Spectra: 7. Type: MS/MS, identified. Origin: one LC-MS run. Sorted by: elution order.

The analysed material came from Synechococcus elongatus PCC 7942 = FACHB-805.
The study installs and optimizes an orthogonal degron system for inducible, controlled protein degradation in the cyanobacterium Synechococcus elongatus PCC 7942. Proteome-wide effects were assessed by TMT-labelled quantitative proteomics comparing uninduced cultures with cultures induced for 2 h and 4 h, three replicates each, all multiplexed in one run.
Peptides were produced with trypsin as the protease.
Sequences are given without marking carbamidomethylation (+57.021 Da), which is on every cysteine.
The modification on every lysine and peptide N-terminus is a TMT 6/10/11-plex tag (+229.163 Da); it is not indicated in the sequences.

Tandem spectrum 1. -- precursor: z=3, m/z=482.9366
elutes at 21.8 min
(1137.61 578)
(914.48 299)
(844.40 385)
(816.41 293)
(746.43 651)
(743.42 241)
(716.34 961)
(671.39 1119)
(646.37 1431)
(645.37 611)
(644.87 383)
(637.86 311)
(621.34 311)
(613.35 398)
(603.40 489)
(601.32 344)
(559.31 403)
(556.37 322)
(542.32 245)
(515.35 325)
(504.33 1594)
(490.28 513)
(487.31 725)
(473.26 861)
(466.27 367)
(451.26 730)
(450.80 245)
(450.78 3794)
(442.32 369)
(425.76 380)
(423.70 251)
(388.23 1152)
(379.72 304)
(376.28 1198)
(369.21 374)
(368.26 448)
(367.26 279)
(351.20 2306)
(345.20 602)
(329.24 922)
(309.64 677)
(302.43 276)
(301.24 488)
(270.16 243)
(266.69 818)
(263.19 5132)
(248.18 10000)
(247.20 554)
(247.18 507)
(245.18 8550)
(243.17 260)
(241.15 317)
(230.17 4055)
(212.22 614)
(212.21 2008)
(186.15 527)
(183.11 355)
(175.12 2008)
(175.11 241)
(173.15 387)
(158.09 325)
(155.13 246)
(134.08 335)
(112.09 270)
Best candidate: DQQDQVQK (prob. 0.90)
Formula: C55[13C]8H105N15[15N]2O21
Cleavages seen: 7 of 7
Order taken from the database: none
Assignments: intact tag at 230.17 | b1 at 345.20 | y1 at 376.28 | b2 at 473.26 | y2-NH3 at 487.31 | y2 at 504.33 | b3 at 601.32 | y3 at 603.40 | b4 at 716.34 | a5 at 816.41 | b5 at 844.40

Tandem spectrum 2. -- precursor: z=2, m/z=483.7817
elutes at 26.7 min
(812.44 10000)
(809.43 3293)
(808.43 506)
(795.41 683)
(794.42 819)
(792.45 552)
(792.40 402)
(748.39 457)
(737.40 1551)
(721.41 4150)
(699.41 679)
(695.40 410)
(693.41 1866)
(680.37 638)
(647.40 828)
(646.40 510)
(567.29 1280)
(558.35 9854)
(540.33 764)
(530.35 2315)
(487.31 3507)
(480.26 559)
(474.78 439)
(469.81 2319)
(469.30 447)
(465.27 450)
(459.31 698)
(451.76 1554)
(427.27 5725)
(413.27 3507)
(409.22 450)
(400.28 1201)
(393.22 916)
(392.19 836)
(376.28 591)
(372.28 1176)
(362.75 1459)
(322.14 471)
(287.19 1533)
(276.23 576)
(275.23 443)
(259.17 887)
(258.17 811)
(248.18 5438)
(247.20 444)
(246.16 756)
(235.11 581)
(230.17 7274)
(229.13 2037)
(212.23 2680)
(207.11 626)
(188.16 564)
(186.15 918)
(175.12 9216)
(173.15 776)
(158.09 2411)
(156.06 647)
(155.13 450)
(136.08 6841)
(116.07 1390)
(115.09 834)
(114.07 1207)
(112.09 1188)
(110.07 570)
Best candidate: GLSAYAR (prob. 0.99)
Formula: C40[13C]4H72N11[15N]O12
Cleavages seen: 6 of 6
Order taken from the database: none
Assignments: imm R-NH3 at 112.09 | imm Y at 136.08 | y1-NH3 at 158.09 | y1 at 175.12 | AY-CO internal at 207.11 | y2-NH3 at 229.13 | intact tag at 230.17 | AY internal at 235.11 | y2 at 246.16 | b1 at 287.19 | SAY internal at 322.14 | a2 at 372.28 | y3-NH3 at 392.19 | b2 at 400.28 | y3 at 409.22 | a3 at 459.31 | b3-H2O at 469.30 | precursor-H2O^2 at 474.78 | y4 at 480.26 | b3 at 487.31 | a4 at 530.35 | b4-H2O at 540.33 | b4 at 558.35 | y5 at 567.29 | y6 at 680.37 | a5 at 693.41 | b5 at 721.41 | b6 at 792.45

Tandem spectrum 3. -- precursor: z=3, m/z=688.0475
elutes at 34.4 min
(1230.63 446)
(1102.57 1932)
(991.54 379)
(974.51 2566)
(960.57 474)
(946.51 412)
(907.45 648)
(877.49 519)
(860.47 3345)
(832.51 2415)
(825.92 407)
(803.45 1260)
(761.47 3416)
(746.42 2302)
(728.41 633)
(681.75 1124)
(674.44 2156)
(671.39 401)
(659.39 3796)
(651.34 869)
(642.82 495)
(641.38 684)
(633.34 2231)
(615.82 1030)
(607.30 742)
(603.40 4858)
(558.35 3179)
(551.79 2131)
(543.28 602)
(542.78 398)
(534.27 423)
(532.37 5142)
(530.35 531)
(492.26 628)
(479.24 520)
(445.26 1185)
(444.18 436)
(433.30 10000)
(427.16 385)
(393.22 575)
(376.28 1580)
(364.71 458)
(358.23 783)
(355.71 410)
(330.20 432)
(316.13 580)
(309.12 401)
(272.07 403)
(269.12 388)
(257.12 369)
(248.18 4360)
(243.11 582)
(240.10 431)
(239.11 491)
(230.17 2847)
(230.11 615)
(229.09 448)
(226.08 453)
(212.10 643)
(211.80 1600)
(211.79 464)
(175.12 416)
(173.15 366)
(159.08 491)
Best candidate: QSLTSGGNQQASAAVGK (prob. 0.99)
Formula: C80[13C]8H150N24[15N]2O30
Cleavages seen: 16 of 16
Order taken from the database: none
Assignments: AS internal at 159.08 | ASA-H2O internal at 212.10 | GGN internal at 229.09 | ASA internal at 230.11 | intact tag at 230.17 | NQ internal at 243.11 | QQ internal at 257.12 | SGGN internal at 316.13 | b1 at 358.23 | y1 at 376.28 | y2 at 433.30 | b2 at 445.26 | a3 at 530.35 | y3 at 532.37 | b3 at 558.35 | y4 at 603.40 | b4-H2O at 641.38 | b4 at 659.39 | y5 at 674.44 | b5-H2O at 728.41 | b5 at 746.42 | y6 at 761.47 | b6 at 803.45 | y7 at 832.51 | b7 at 860.47 | a8 at 946.51 | y8 at 960.57 | b8 at 974.51 | b9 at 1102.57 | b10 at 1230.63

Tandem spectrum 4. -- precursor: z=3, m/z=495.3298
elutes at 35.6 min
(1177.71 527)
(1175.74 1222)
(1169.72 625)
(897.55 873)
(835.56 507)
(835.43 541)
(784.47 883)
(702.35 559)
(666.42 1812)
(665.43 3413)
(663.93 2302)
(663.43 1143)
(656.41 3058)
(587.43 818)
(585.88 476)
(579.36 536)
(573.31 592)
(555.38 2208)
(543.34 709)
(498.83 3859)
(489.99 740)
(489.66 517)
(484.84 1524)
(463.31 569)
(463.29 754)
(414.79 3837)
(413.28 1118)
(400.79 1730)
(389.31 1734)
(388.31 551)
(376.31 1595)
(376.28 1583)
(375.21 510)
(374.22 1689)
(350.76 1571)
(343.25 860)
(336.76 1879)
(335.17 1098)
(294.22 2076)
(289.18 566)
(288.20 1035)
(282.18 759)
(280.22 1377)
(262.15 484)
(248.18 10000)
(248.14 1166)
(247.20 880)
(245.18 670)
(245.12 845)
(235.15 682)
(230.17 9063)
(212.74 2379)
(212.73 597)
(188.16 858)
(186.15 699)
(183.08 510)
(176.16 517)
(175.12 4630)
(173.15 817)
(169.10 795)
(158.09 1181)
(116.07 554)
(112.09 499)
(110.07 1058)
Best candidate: KIQPALISR (prob. 0.99)
Formula: C62[13C]8H124N16[15N]2O16
Cleavages seen: 8 of 8
Order taken from the database: none
Assignments: imm R-NH3 at 112.09 | y1-NH3 at 158.09 | y1 at 175.12 | intact tag at 230.17 | y2-NH3 at 245.12 | y2 at 262.15 | PAL internal at 282.18 | b1^2 at 294.22 | b2^2 at 350.76 | b3^2 at 414.79 | b4^2 at 463.31 | precursor-NH3^3 at 489.66 | precursor-NH3^3+i at 489.99 | b5^2 at 498.83 | b6^2 at 555.38 | b1 at 587.43 | y6 at 656.41 | y7 at 784.47 | y8 at 897.55

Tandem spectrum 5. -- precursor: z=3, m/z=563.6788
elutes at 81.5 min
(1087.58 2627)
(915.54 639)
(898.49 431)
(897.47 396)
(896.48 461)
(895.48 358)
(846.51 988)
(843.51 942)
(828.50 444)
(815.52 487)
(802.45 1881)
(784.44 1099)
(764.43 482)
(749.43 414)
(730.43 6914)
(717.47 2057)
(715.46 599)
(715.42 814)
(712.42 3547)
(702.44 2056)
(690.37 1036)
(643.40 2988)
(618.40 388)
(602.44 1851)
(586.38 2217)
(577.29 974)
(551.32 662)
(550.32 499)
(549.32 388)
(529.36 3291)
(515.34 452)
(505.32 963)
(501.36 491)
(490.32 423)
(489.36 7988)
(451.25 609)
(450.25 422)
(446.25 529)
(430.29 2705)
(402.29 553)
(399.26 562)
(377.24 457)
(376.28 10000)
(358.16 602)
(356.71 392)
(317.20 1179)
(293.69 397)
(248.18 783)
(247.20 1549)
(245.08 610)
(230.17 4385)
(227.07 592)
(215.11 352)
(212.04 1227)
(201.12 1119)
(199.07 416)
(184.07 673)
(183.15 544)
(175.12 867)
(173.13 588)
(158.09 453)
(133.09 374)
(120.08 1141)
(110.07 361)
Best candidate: SLVGGSIEDLLK (prob. 0.99)
Formula: C70[13C]8H135N15[15N]2O23
Cleavages seen: 11 of 11
Order taken from the database: none
Assignments: SI-CO internal at 173.13 | SI internal at 201.12 | ED-H2O internal at 227.07 | intact tag at 230.17 | ED internal at 245.08 | b1 at 317.20 | IED internal at 358.16 | y1 at 376.28 | a2 at 402.29 | b2 at 430.29 | y2 at 489.36 | a3 at 501.36 | b3 at 529.36 | b4 at 586.38 | y3 at 602.44 | b5 at 643.40 | a6 at 702.44 | b6-H2O at 712.42 | y4 at 717.47 | b6 at 730.43 | a7 at 815.52 | y5-H2O at 828.50 | b7 at 843.51 | y5 at 846.51 | b9 at 1087.58
Probably mixed in: SEMLLTMADCGVPIEK/4 at m/z 563.80, with b2 at 446.25 | y2 at 505.32 | b3 at 577.29 | y3 at 618.40 | b4 at 690.37 | y4 at 715.46

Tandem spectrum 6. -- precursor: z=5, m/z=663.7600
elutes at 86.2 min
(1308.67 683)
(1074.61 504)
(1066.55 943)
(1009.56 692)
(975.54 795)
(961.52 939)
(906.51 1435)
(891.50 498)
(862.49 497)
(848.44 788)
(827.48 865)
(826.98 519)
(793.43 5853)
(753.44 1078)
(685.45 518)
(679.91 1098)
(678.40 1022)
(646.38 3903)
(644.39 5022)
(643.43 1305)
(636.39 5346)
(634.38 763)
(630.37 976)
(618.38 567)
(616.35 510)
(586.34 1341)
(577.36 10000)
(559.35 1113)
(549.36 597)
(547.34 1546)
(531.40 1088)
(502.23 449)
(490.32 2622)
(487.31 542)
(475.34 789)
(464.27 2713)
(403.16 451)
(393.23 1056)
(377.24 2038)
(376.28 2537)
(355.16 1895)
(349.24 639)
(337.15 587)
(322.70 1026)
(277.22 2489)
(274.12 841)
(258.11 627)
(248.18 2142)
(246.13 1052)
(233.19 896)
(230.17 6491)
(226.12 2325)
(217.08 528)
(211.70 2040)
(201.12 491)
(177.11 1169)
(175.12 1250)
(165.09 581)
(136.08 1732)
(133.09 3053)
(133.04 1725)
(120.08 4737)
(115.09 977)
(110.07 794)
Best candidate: YALTDLCLEPQEFFVKEEPGNK (prob. 0.99)
Formula: C143[13C]12H239N30[15N]3O44S
Cleavages seen: 17 of 21
Order taken from the database: L8-E9, P10-Q11, K16-E18
Assignments: imm F at 120.08 | imm C(cam) at 133.04 | imm Y at 136.08 | TD internal at 217.08 | PQ internal at 226.12 | intact tag at 230.17 | LC-CO internal at 246.13 | QE internal at 258.11 | LC internal at 274.12 | y4^2 at 322.70 | EPQ-H2O internal at 337.15 | EPQ internal at 355.16 | y1 at 376.28 | b1 at 393.23 | CLE internal at 403.16 | b2 at 464.27 | KE internal at 487.31 | y2 at 490.32 | DLCL internal at 502.23 | y3 at 547.34 | a3 at 549.36 | b3-H2O at 559.35 | b3 at 577.36 | KEE internal at 616.35 | y7^2 at 630.37 | y4 at 644.39 | b4 at 678.40 | y8^2 at 679.91 | y9^2 at 753.44 | b5 at 793.43 | y10^2 at 826.98 | y10^2+i at 827.48 | y11^2 at 891.50 | b6 at 906.51 | b7 at 1066.55 | b9 at 1308.67

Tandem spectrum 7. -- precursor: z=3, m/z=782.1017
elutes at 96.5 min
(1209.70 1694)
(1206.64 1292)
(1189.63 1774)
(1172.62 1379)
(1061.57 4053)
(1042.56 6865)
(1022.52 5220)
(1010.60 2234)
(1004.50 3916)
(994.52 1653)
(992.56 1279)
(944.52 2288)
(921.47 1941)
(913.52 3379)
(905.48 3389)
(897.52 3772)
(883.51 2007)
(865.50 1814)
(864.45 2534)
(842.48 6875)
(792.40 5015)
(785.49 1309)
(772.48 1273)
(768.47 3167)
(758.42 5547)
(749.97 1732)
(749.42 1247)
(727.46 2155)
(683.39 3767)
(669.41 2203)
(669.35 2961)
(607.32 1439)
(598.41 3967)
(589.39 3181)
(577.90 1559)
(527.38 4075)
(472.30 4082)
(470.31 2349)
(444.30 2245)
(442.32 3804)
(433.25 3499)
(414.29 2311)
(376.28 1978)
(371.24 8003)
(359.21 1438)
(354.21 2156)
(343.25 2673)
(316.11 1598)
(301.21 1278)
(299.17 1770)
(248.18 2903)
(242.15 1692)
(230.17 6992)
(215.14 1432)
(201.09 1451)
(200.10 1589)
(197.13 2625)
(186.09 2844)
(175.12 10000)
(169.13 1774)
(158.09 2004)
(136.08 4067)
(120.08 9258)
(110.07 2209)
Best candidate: LVFCDGTIAQLEGQLVPVR (prob. 0.99)
Formula: C102[13C]4H175N26[15N]O30S
Cleavages seen: 15 of 18
Order taken from the database: G13-L15, P17-V18
Assignments: imm F at 120.08 | y1-NH3 at 158.09 | y1 at 175.12 | intact tag at 230.17 | GQL internal at 299.17 | b1 at 343.25 | y3-NH3 at 354.21 | y3 at 371.24 | b2 at 442.32 | y4 at 470.31 | b3 at 589.39 | b4 at 749.42 | y7 at 768.47 | b5 at 864.45 | y8 at 897.52 | b6 at 921.47 | a7 at 994.52 | b7-H2O at 1004.50 | y9 at 1010.60 | b7 at 1022.52 | b9 at 1206.64 | y11 at 1209.70